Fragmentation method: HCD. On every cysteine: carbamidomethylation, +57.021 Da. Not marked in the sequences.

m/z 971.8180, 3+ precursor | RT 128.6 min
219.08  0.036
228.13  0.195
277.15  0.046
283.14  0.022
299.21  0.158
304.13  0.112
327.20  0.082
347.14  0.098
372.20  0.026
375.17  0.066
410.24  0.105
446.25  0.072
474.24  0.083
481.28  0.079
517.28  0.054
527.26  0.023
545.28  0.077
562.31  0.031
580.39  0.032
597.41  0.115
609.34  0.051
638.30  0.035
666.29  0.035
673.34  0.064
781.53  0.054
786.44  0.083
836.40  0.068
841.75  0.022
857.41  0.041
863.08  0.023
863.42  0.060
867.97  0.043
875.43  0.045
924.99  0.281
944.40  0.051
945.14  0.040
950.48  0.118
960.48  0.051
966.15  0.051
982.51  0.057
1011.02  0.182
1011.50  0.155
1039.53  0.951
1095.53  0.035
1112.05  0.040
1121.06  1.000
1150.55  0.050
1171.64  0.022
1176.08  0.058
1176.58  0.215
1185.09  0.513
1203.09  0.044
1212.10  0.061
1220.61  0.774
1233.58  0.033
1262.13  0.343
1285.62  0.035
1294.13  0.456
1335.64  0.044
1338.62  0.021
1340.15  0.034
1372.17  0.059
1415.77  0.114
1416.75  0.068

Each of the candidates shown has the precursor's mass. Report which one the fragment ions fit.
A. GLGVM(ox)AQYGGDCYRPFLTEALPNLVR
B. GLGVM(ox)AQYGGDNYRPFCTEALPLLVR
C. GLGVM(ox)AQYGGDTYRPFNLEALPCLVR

Option B.

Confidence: 99%
Assignments: int M(ox)A 219.08; b3 228.13; y5++ 299.21; int GVM(ox) 304.13; b4 327.20; int M(ox)AQ 347.14; int GVM(ox)A 375.17; b5-CH4SO 410.24; b5 474.24; b6-CH4SO 481.28; a6 517.28; b6-H2O 527.26; b6 545.28; y5 597.41; b7-CH4SO 609.34; b7 673.34; y7 781.53; y13++ 786.44; b8 836.40; y14++ 867.97; y15++ 924.99; parent-CH4SO+++ 950.48; y16++ 982.51; y17++ 1011.02; y18++ 1039.53; y19-H2O++ 1112.05; y19++ 1121.06; y10 1171.64; y20-H2O++ 1176.08; y20-NH3++ 1176.58; y20++ 1185.09; y21-NH3++ 1212.10; y21++ 1220.61; y22-CH4SO++ 1262.13; y22-NH3++ 1285.62; y22++ 1294.13; y24++ 1372.17; y12 1415.77